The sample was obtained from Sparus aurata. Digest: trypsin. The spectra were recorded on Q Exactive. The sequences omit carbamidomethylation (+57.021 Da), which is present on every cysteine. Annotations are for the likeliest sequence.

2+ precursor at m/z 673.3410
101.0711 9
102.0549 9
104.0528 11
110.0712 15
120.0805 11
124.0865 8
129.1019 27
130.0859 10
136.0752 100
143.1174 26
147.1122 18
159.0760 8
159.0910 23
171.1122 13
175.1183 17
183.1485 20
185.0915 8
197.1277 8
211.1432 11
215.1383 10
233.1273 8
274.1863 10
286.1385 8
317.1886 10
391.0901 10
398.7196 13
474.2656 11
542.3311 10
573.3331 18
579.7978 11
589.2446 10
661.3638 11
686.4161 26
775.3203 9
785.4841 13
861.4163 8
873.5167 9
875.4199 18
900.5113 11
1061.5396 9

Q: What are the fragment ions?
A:
175.1183	y1 +R
274.1863	y2 +V
474.2656	y4 +AE
573.3331	y5 +V
686.4161	y6 +I
785.4841	y7 +V
900.5113	y8 +D
171.1122	b2 +GL
286.1385	b3 +D
143.1174	a2
391.0901	int DCD
102.0549	imm(E)

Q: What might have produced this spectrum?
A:
1. GLDCDVIVAEVR (near certain)

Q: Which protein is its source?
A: mRNA m(6)A methyltransferase (METTL3, A0A671UJ45), residues 501 to 512.

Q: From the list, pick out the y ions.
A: y1, y2, y4, y5, y6, y7 and y8.

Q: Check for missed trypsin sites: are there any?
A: No missed cleavages.